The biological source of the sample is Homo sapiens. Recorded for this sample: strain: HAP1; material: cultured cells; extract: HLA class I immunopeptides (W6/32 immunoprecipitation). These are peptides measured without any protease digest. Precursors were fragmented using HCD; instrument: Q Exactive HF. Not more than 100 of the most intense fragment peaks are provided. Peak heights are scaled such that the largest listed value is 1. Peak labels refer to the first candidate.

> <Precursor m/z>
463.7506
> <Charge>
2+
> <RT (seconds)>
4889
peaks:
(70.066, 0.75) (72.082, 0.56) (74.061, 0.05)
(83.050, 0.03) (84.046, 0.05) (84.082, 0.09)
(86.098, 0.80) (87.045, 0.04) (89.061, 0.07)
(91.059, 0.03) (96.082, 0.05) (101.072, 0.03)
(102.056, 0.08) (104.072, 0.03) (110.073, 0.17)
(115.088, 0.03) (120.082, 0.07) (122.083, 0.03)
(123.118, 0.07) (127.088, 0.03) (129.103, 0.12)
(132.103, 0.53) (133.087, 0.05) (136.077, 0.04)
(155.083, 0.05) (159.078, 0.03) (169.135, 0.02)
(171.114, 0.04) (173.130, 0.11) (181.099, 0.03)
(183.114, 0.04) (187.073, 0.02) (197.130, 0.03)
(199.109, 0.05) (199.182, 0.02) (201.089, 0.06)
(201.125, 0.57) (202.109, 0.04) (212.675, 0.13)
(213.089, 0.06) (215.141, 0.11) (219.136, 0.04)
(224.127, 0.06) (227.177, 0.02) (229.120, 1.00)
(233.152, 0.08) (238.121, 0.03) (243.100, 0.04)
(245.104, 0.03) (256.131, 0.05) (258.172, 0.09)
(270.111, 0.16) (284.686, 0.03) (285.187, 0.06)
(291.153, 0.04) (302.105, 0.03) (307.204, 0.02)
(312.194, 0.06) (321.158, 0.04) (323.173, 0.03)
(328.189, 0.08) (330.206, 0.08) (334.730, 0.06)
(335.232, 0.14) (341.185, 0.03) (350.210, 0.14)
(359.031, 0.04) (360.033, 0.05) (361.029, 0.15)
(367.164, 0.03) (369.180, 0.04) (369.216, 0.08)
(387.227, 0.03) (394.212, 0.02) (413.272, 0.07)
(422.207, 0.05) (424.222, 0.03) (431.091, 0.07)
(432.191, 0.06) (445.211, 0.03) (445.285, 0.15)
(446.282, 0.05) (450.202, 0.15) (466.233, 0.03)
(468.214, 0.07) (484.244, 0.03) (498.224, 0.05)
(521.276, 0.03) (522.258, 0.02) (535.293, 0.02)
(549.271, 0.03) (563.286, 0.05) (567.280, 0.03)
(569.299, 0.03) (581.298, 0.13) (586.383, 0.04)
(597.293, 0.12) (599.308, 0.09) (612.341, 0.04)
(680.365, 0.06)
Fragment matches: 132.103 is y1 +L, 233.152 is y2 +T, 330.206 is y3 +P, 387.227 is y4 +G, 599.308 is y6 +PD, 229.120 is b2 +VE, 328.189 is b3 +V, 597.293 is b6 +PDG, 215.141 is y2-18, 312.194 is y3-18, 369.216 is y4-18, 484.244 is y5-18, 581.298 is y6-18, 680.365 is y7-18, 522.258 is b5-18, 201.125 is a2, 569.299 is a6, 127.088 is int. GP-28, 155.083 is int. GP, 169.135 is int. VP-28, 171.114 is int. PT-28, 181.099 is int. PT-18, 197.130 is int. VP, 199.109 is int. PT, 213.089 is int. PD, 238.121 is int. GPT-18, 256.131 is int. GPT, 270.111 is int. PDG, 367.164 is int. PDGP, 369.180 is int. VPDG, 468.214 is int. PDGPT, 70.066 is Imm-P, 72.082 is Imm-V, 74.061 is Imm-T, 84.046 is Imm-E-18, 86.098 is Imm-L/I, 102.056 is Imm-E
Rank 1: VEVPDGPTL, probability 99%
Formula: C41H67N9O15 | Precursor mass error: +11.8 ppm | Explained intensity: 63% | Bonds covered: 6 of 8 | From protein: Cytosolic carboxypeptidase 1 (AGTPBP1, Q9UPW5) | Residues: 616-624 | Neutral mass: 925.487 Da